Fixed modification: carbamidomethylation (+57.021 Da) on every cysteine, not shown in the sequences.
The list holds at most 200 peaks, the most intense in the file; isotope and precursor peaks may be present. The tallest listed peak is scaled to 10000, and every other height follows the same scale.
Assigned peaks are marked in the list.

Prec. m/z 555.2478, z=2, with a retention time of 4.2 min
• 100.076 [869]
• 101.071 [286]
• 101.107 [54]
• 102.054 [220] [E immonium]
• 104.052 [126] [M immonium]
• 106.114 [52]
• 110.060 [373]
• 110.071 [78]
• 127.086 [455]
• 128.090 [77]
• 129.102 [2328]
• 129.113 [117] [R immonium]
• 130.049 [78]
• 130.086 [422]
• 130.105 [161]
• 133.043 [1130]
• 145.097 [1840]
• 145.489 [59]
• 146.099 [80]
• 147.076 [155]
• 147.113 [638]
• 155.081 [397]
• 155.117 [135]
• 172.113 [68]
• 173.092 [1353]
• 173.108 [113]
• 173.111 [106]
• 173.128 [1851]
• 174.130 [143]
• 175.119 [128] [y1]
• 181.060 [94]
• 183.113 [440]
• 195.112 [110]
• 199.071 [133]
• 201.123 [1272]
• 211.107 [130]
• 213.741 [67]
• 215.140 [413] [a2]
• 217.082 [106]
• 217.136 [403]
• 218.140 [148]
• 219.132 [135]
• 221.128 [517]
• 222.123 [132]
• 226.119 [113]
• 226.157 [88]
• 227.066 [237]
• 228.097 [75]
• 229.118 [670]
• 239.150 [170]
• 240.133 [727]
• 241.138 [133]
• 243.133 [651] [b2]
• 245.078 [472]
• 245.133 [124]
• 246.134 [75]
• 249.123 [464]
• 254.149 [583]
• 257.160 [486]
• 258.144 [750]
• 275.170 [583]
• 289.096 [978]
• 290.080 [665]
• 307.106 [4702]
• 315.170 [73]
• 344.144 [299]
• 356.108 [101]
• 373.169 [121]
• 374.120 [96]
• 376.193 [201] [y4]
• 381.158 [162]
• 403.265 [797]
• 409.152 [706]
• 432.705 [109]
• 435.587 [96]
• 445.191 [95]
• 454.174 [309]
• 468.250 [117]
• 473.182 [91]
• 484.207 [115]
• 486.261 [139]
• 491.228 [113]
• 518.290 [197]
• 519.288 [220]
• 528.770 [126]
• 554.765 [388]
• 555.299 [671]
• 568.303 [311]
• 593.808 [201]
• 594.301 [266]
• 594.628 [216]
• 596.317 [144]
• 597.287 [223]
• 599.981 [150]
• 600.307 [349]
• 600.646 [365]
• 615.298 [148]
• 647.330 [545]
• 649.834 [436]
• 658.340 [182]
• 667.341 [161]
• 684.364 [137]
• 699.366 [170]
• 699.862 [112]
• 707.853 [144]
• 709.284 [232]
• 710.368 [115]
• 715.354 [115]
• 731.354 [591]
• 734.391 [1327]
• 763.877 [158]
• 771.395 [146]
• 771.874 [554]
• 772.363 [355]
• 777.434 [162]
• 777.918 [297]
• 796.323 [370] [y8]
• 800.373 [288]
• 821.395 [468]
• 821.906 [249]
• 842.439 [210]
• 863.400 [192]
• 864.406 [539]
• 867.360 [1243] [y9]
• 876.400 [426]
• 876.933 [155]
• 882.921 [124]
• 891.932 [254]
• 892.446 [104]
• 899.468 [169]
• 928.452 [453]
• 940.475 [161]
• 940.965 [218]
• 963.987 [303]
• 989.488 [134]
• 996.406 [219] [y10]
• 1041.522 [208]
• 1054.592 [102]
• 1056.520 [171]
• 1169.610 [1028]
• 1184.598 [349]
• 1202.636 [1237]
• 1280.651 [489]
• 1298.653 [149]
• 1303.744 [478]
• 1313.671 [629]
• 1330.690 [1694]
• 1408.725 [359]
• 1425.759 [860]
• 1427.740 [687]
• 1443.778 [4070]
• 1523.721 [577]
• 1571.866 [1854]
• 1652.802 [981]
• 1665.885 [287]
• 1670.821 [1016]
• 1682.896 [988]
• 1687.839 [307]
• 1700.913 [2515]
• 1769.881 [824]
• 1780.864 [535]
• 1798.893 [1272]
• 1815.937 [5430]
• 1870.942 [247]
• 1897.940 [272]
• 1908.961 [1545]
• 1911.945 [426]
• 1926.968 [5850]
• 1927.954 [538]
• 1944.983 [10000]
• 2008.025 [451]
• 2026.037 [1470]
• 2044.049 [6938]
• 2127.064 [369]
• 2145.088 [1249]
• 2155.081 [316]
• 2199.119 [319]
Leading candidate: IEASSMDGSGR
Est. probability: 90%
Next best: nothing close
Calculated monoisotopic mass: 1108.4819 Da
Error: -0.8 ppm
Intensity explained: 3%
Backbone bonds with an ion: 5 of 10
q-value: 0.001
Residues the ladder does not order: S4-D7, G8-G10

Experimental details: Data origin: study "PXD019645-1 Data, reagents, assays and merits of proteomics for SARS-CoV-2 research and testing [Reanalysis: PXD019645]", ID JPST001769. For digestion, trypsin was used. Mass spectrometer: Orbitrap Fusion Lumos.